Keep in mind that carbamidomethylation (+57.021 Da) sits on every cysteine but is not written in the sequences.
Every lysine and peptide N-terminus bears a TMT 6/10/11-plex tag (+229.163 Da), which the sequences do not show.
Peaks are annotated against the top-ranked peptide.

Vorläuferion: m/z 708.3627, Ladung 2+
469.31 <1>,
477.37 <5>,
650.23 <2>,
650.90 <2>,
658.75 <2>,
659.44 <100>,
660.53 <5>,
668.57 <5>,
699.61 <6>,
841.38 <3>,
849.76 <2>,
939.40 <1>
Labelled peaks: b3-H3PO4 469.31, y2 477.37, parent-H3PO4++ 659.44, parent-H2O++ 699.61, b6-H3PO4 841.38, b6 939.40
Candidates, best first:
1. AVS[Phospho]EQDTK [90%]
Elemental formula: C51[13C]8H101N12[15N]2O23P; Matched intensity: 87%; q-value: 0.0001; Observed mass: 1414.711 Da

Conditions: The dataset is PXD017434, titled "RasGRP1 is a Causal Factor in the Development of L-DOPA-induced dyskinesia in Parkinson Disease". The material is from Mus musculus. The sample: material: striatum; treatment: L-DOPA; extract: phosphopeptide enrichment (Fe-NTA). The peptides come from proteins digested with trypsin. Recorded with CID fragmentation (instrument: Orbitrap Fusion). MS2 resolution: low (0.5 m/z tolerance).